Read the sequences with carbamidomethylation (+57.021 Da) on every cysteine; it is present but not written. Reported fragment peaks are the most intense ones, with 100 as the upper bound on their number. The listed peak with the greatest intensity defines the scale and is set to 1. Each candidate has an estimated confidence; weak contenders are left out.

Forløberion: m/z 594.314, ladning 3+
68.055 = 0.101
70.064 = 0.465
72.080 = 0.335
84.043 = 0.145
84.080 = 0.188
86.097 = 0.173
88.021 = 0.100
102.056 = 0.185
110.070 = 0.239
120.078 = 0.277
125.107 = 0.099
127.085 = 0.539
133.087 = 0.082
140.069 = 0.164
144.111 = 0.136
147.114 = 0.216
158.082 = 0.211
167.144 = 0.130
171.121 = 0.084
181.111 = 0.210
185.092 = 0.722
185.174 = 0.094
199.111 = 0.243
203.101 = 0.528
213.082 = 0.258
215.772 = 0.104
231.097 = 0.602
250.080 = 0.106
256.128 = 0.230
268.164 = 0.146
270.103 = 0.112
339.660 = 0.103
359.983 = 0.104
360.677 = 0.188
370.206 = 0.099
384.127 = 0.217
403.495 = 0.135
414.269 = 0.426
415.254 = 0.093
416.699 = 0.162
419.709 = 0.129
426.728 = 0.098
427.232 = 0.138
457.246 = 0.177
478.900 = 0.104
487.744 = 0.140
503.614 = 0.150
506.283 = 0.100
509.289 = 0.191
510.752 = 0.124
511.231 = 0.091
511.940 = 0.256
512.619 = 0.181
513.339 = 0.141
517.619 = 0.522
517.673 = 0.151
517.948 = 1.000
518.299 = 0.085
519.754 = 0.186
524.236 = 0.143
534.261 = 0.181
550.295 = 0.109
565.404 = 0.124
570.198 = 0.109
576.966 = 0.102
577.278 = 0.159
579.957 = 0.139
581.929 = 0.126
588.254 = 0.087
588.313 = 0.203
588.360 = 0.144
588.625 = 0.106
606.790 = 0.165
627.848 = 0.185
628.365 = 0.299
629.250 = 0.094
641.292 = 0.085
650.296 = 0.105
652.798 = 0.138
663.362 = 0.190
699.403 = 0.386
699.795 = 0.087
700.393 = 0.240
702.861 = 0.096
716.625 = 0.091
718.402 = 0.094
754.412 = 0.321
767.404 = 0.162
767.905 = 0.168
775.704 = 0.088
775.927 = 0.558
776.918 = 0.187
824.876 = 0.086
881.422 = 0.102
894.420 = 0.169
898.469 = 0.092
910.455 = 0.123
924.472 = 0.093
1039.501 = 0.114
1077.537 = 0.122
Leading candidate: ETPEAHVFK[Carbamyl]ADVPGLK - 0.40
Observed mass: 1779.920 Da
Explained peaks: 70.06: Imm-P, 72.08: Imm-V, 84.04: Imm-E-H2O, 84.08: Imm-K-NH3, 86.10: Imm-L/I, 102.06: a1+, 110.07: Imm-H, 120.08: Imm-F, 147.11: y1+, 203.10: a2+, 231.10: b2+, 268.16: int(PGL), 414.27: y4+, 509.29: y9++, 513.34: y5+, 517.62: y14+++, 588.31: parent-H2O+++, 628.37: y6+, 699.40: y7+, 767.40: y14-NH3++, 767.91: y14-NH3++ isotope

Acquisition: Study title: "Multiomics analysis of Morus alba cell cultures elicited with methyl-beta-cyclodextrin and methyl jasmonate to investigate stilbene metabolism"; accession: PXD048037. The sample is from Morus alba. Sample details: material: suspension culture cells; extract: total protein, phenol extraction, tryptic digest. Proteins were digested with trypsin. Instrument used: 6550 iFunnel Q-TOF LC/MS. Fragmentation used: CID.